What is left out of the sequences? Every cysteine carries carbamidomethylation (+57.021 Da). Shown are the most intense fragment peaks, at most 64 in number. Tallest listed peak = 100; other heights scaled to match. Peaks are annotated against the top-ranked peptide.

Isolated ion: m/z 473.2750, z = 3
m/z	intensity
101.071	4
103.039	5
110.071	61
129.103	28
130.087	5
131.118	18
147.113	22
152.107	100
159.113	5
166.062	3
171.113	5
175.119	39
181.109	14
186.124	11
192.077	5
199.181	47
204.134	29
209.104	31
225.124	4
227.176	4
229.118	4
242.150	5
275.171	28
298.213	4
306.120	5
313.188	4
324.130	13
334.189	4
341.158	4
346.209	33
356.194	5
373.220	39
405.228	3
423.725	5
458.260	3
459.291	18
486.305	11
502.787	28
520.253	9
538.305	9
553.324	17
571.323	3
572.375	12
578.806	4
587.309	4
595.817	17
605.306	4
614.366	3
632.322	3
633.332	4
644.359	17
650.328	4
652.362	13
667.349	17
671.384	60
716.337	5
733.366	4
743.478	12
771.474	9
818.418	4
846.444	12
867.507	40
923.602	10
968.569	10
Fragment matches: y1 +K = 147.113, y2 +G = 204.134, y3 +A = 275.171, y4 +A = 346.209, y5 +L = 459.291, y6 +L = 572.375, y9 +AEK(cr) = 968.569, y10(2+) +H = 553.324, b2 +LQ = 242.150, b3 +A = 313.188, b6 +HAE = 650.328, b7 +K(cr) = 846.444, b7(2+) = 423.725, y1-18 = 129.103, y1-17 = 130.087, y2-18 = 186.124, y12-17(2+) = 644.359, b2-17 = 225.124, b6-18 = 632.322, internal LLA = 298.213, immonium Q = 101.071, immonium H = 110.071
Sequences that fit:
#1 LQAHAEK(cr)LLAAGK | very high, 99%
PTMs: crotonylation on K7; Elemental formula: C64H108N18O18; Precursor mass error: -4.0 ppm; Bonds covered: 10 of 12; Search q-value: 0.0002; Protein: Agmatinase (speB, P60652); Protein's organism: Escherichia coli; Measured neutral mass: 1416.803 Da; Stretches of unproven order: L1-Q2, A5-E6

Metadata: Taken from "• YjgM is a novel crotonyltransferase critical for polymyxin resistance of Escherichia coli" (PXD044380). Sample from Escherichia coli. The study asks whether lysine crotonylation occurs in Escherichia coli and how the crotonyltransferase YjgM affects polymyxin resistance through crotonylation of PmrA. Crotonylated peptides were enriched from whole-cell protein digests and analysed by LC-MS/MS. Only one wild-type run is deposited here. The sample: material: whole-cell protein; genotype: wild type; extract: crotonyl-lysine peptide enrichment. Protease for the digest: trypsin. Instrument: Q Exactive (fragmentation by HCD).